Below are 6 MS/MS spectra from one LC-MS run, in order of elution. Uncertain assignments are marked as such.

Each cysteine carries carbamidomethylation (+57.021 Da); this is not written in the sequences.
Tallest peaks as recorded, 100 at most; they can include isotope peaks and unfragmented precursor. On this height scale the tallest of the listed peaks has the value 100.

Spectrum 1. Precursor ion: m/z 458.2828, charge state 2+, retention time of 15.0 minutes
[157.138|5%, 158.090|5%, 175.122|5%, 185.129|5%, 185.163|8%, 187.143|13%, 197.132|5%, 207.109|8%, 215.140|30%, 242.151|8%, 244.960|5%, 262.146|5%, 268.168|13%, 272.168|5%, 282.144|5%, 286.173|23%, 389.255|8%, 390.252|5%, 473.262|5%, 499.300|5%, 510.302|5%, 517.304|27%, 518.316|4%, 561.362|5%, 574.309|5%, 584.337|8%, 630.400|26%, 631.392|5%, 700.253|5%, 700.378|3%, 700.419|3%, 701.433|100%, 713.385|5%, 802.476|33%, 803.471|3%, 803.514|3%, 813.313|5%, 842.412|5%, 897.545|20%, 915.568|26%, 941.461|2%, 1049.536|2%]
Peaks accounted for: 175.122: y1 +R | 389.255: y3 +TL | 517.304: y4 +Q | 630.400: y5 +I | 701.433: y6 +A | 802.476: y7 +T | 215.140: b2 +LT | 286.173: b3 +A | 158.090: y1-NH3 | 499.300: y4-H2O | 197.132: b2-H2O | 268.168: b3-H2O | 510.302: b5-NH3 | 187.143: a2 | 915.568: precursor | 185.129: int(AI) | 242.151: int(IQ)
Proposed peptides:
- LTAIQTLR (confidence 95%)
PTMs: none | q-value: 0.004 | Measured neutral mass: 914.551 Da | Stretches of unproven order: T6-L7

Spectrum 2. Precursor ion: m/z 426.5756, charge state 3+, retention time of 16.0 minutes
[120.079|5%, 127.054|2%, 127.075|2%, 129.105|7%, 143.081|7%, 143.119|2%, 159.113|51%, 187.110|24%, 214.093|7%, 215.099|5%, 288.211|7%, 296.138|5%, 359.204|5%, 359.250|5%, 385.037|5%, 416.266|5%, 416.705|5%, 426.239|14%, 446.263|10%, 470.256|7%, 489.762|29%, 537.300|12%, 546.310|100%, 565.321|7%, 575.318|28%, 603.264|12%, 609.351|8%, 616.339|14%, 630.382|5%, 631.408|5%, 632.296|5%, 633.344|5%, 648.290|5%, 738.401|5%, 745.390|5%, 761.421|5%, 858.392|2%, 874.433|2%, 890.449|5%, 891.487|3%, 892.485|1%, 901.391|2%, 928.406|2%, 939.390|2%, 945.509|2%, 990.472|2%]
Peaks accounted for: 616.339: y6 | 891.487: y8 +FK | 489.762: y9++ +S | 546.310: y10++ +L | 187.110: b2 +SV | 537.300: y10-H2O++ | 159.113: a2 | 120.079: Imm-F | 892.485: y8 13C
Proposed peptides:
- SVLSFKPGDTVK (confidence 65%)
Measured neutral mass: 1276.705 Da

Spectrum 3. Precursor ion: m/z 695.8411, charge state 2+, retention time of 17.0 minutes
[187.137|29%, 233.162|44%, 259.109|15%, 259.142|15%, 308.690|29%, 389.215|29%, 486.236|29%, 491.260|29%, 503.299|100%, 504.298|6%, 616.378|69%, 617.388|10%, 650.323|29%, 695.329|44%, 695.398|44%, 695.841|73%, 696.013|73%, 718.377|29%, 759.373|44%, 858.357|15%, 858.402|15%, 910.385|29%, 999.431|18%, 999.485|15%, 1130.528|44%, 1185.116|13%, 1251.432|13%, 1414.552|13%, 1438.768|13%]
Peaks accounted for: 759.373: y7 | 389.215: b3 +FLQ | 1130.528: b10 | 233.162: a2 | 695.841: precursor++
Proposed peptides:
- FLQENPGASWNK (confidence 75%)
Measured neutral mass: 1389.668 Da

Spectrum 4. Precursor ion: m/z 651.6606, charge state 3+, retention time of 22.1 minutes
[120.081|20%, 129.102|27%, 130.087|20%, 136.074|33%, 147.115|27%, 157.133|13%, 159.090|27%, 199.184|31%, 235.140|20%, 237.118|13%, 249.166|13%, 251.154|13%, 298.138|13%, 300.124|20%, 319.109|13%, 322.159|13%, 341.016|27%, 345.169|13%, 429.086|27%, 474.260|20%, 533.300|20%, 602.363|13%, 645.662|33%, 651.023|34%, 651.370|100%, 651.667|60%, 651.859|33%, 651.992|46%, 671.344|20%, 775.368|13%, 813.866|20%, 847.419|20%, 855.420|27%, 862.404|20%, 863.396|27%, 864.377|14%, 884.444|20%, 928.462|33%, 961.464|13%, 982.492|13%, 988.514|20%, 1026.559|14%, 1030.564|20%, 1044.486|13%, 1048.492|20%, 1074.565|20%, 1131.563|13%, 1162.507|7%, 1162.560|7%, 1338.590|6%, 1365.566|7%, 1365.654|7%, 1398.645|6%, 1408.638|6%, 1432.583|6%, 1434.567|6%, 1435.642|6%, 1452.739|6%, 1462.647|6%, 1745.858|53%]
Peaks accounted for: no assignments
Proposed peptides: unknown
Measured neutral mass: 1951.960 Da

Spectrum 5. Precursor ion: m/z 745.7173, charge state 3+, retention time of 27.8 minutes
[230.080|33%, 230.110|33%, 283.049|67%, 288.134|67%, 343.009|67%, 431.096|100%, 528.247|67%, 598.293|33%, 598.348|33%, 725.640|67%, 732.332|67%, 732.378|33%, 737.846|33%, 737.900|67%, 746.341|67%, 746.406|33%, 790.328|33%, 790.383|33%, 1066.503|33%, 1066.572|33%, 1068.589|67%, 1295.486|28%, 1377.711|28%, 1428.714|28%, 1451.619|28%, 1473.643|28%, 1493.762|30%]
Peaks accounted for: no assignments
Proposed peptides: unknown
Measured neutral mass: 2234.130 Da

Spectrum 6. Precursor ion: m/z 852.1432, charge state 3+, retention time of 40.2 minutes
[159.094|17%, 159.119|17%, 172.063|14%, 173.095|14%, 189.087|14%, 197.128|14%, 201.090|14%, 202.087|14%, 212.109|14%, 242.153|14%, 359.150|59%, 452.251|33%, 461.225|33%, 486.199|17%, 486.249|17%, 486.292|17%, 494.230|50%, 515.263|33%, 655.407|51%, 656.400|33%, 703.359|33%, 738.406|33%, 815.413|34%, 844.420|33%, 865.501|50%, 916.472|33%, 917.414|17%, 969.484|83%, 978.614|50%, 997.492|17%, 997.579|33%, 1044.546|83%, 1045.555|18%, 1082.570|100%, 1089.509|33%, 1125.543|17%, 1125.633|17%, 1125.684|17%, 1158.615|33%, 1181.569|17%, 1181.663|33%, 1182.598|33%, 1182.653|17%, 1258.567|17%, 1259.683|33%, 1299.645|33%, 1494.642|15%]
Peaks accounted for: 916.472: y8 | 1044.546: y9 +Q | 655.407: b5 | 978.614: b8 +PLL | 1125.684: b9 +F | 1125.633: b19++ | 159.094: Imm-W | 1045.555: y9 13C
Proposed peptides:
- KLWLNPLLFNGTLQTLYYASAK (confidence 60%)
Measured neutral mass: 2553.408 Da

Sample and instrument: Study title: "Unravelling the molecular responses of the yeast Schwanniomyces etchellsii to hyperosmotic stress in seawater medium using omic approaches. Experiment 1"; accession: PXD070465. Proteolysis was carried out with trypsin. For these measurements the instrument was TripleTOF 6600+.